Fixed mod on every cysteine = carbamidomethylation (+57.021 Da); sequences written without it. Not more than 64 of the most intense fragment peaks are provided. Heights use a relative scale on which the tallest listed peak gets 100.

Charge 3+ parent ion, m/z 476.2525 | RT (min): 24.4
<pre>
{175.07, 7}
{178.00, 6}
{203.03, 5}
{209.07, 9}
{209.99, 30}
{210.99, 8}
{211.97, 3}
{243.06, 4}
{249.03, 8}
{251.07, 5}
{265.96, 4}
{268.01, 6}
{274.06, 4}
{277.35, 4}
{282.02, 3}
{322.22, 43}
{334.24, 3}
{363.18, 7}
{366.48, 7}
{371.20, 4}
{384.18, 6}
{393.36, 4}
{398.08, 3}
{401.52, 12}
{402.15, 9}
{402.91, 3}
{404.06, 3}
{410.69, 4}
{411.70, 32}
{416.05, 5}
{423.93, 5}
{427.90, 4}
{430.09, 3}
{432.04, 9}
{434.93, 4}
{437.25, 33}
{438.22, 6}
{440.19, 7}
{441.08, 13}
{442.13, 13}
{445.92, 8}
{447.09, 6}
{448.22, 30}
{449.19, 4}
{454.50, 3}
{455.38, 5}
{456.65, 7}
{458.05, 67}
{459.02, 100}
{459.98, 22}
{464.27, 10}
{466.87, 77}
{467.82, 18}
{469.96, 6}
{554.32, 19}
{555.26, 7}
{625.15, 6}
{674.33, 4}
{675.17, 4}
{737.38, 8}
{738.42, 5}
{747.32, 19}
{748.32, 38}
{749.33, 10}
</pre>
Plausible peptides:
* DHAPAPAAAAPAAAPK 85%
* something else 15%
Chemical formula: C63H99N19O19; Calculated monoisotopic mass: 1425.7365 Da; Explained intensity: 10%; Bond coverage: 2 of 15; Measured neutral mass: 1425.736 Da; Residues whose order the peaks leave open: D1-A9, P11-K16
Identified fragments:
401.52	b9++
437.25	b10++
464.27	a5
554.32	y6
555.26	y6 isotope

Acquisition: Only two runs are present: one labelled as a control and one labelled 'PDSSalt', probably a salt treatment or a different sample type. Proteolytic enzyme: trypsin. The peptide ions were fragmented by CID. The fragment scans are low resolution (about ±0.5 m/z).